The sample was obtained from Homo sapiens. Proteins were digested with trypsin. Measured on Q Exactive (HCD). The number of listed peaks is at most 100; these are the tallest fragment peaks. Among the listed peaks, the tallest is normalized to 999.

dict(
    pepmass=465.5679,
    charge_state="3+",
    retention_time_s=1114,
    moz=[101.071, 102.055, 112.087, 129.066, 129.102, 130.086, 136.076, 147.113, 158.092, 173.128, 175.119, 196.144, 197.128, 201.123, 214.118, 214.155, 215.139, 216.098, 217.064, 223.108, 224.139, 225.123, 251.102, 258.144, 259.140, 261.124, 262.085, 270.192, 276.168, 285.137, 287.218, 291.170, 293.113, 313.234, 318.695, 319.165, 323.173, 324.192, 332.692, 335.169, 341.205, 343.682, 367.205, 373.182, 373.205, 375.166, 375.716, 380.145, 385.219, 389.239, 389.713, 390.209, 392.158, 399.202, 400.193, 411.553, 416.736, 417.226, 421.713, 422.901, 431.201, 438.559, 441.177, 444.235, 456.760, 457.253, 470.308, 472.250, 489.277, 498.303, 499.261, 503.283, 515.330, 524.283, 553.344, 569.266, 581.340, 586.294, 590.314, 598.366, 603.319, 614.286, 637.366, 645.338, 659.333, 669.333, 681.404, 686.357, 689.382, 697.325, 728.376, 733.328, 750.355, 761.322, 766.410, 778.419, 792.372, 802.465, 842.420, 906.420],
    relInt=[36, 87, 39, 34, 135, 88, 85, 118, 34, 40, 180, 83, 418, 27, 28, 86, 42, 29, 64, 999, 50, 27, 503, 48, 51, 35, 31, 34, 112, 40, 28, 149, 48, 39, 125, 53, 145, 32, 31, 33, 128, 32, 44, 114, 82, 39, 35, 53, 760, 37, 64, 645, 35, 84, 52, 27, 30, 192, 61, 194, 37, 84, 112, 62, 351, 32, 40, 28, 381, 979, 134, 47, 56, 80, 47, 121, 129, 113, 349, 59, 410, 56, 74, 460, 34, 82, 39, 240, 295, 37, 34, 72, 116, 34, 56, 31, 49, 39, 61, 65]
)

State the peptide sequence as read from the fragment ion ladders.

The neutral mass of the precursor (m/z 465.5679, 3+) is 1393.682 Da.

Reading from the C-terminal end, the y series starts at water plus a proton (19.018):
y1 175.119: +156.101 = R
y2 276.168: +101.049 = T
y3 390.209: +114.041 = N
y4 489.277: +99.068 = V
y5 603.319: +114.042 = N
y6 750.355: +147.036 = M(+15.99)
From the final y ion to the whole peptide (MH+): 644.33 = residues left unassigned

Starting from a proton (1.007), the b series reads from the N-terminus:
b2 270.192: +269.185 = a mass that would fit L/I + R
b3 385.219: +115.027 = D
b4 498.303: +113.084 = L/I
b5 645.338: +147.035 = M(+15.99)
b6 792.372: +147.034 = M(+15.99)
b7 906.420: +114.048 = N

That gives [269.185]DLM[Oxidation]M[Oxidation]NVNTR; these steps do not settle the rest. Mass does not tell L from I, so L stands for either.

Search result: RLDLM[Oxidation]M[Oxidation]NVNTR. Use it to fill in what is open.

RL accounts for the 269.185 gap (calc. 269.185).
The peptide's calculated mass is 1393.681 Da.

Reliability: 99%
Fragment assignments:
498.303 b4
385.219 b3
390.209 y3
645.338 b5
603.319 y5
489.277 y4
686.357 y6-CH4SO
175.119 y1
323.173 b5(2+)
581.340 b5-CH4SO
750.355 y6
373.182 y3-NH3
586.294 y5-NH3
276.168 y2
733.328 y6-NH3
906.420 b7
444.235 precursor-CH4SO(3+)
842.420 b7-CH4SO
259.140 y2-NH3
792.372 b6
367.205 b3-H2O
470.308 a4
112.087 imm R-NH3
158.092 y1-NH3
270.192 b2
728.376 b6-CH4SO
472.250 y4-NH3
Likely interfering peptide: QLVSNLEK [z=2] - y1 147.113, y3 389.239, y4 503.283, y5 590.314, y6 689.382, y7 802.465